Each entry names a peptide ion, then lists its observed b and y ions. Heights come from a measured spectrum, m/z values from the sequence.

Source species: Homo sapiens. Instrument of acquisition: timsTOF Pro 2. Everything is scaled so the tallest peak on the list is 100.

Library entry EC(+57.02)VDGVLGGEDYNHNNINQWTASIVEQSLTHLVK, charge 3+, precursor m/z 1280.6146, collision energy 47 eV
773.350 : 100 <b7>,
1216.638 : 95 <y21^2+>,
660.266 : 85 <b6>,
1157.993 : 83 <b20^2+>,
561.197 : 76 <b5>,
1153.658 : 72 <y10>,
710.456 : 66 <y6>,
830.371 : 65 <b8>,
925.547 : 65 <y8>,
1054.589 : 64 <y9>,
1266.742 : 61 <y11>,
1353.774 : 49 <y12>,
887.393 : 39 <b9>

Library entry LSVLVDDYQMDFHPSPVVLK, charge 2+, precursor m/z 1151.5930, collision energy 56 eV
359.265 : 100 <y3>,
739.471 : 89 <y7>,
413.276 : 79 <b4>,
742.398 : 63 <b7>,
876.530 : 53 <y8>,
1397.725 : 46 <y12>,
1023.599 : 40 <y9>,
555.386 : 39 <y5>,
1138.625 : 39 <y10>,
627.371 : 32 <b6>,
1269.666 : 7 <y11>

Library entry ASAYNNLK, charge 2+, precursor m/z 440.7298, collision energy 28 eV
488.283 : 100 <y4>,
651.346 : 88 <y5>,
374.240 : 46 <y3>,
734.347 : 43 <b7>,
722.383 : 42 <y6>,
809.415 : 42 <y7>,
507.220 : 16 <b5>

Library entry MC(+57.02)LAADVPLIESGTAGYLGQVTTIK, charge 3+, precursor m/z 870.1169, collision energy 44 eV
761.332 : 100 <b7>,
746.441 : 82 <y7>,
405.162 : 69 <b3>,
292.078 : 59 <b2>,
662.264 : 57 <b6>,
476.200 : 45 <b4>,
1150.647 : 33 <y11>,
462.292 : 31 <y4>,
561.361 : 30 <y5>,
1079.609 : 27 <y10>,
1213.596 : 27 <b11>,
971.469 : 26 <b9>,
547.237 : 25 <b5>,
859.525 : 23 <y8>,
626.351 : 22 <y12^2+>,
361.245 : 19 <y3>,
575.827 : 18 <y11^2+>,
698.378 : 18 <y14^2+>,
924.509 : 18 <y18^2+>,
540.308 : 18 <y10^2+>,
654.862 : 18 <y13^2+>,
1022.588 : 15 <y9>,
1308.716 : 14 <y13>,
858.385 : 12 <b8>,
1395.748 : 12 <y14>,
1084.553 : 11 <b10>,
1251.694 : 11 <y12>,
1524.790 : 11 <y15>,
689.419 : 8 <y6>,
762.899 : 7 <y15^2+>,
345.213 : 2 <y6^2+>

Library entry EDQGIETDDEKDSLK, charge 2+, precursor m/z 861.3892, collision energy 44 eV
430.157 : 100 <b4>,
834.420 : 65 <y7>,
1349.643 : 60 <y12>,
347.229 : 47 <y3>,
543.241 : 42 <b5>,
1179.538 : 34 <y10>,
949.447 : 26 <y8>,
1050.495 : 24 <y9>,
1477.702 : 14 <y13>

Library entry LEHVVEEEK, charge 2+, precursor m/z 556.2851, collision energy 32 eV
732.377 : 100 <y6>,
380.193 : 84 <b3>,
633.309 : 78 <y5>,
869.436 : 49 <y7>,
707.372 : 38 <b6>,
405.198 : 38 <y3>,
276.155 : 28 <y2>,
479.261 : 27 <b4>,
998.479 : 25 <y8>,
534.241 : 24 <y4>,
578.330 : 24 <b5>,
965.457 : 12 <b8>,
836.415 : 9 <b7>

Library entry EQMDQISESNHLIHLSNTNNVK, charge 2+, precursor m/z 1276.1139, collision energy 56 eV
474.267 : 100 <y4>,
575.315 : 97 <y5>,
632.234 : 90 <b5>,
832.351 : 85 <b7>,
1026.533 : 85 <y9>,
1252.701 : 81 <y11>,
776.390 : 65 <y7>,
1662.754 : 60 <b14>,
889.474 : 54 <y8>

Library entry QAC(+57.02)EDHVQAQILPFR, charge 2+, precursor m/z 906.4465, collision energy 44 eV
840.331 : 100 <b7>,
322.187 : 84 <y2>,
419.240 : 76 <y3>,
645.408 : 47 <y5>,
773.467 : 44 <y6>,
968.389 : 43 <b8>,
1071.631 : 42 <y9>,
532.324 : 41 <y4>,
844.504 : 40 <y7>,
1612.790 : 36 <y13>,
741.262 : 33 <b6>,
972.562 : 24 <y8>,
489.176 : 22 <b4>,
1323.717 : 22 <y11>

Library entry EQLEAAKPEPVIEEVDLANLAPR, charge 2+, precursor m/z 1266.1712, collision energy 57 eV
642.309 : 100 <b6>,
754.457 : 57 <y7>,
571.272 : 54 <b5>,
996.500 : 46 <b9>,
570.336 : 41 <y5>,
770.404 : 41 <b7>,
1097.595 : 24 <y10>,
500.235 : 6 <b4>,
869.484 : 6 <y8>

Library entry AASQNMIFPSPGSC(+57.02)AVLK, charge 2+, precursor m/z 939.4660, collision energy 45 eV
1162.593 : 100 <y11>,
1015.524 : 80 <y10>,
472.215 : 73 <b5>,
716.340 : 68 <b7>,
603.255 : 59 <b6>,
863.408 : 52 <b8>,
831.439 : 41 <y8>

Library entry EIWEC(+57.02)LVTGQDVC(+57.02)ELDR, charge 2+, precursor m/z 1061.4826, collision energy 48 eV
558.256 : 100 <b4>,
791.372 : 75 <y6>,
429.213 : 73 <b3>,
831.371 : 70 <b6>,
1192.526 : 69 <y10>,
243.134 : 67 <b2>,
692.303 : 51 <y5>,
532.273 : 50 <y4>,
906.399 : 49 <y7>,
718.286 : 44 <b5>,
1031.487 : 41 <b8>,
1091.479 : 35 <y9>,
1291.595 : 33 <y11>,
1034.457 : 31 <y8>,
1404.679 : 31 <y12>,
930.439 : 7 <b7>,
1088.508 : 6 <b9>

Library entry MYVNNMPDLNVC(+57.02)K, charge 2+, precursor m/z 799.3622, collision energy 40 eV
295.111 : 100 <b2>,
845.419 : 75 <y7>,
1090.502 : 71 <y9>,
520.255 : 55 <y4>,
976.459 : 54 <y8>,
1204.545 : 33 <y10>,
622.265 : 18 <b5>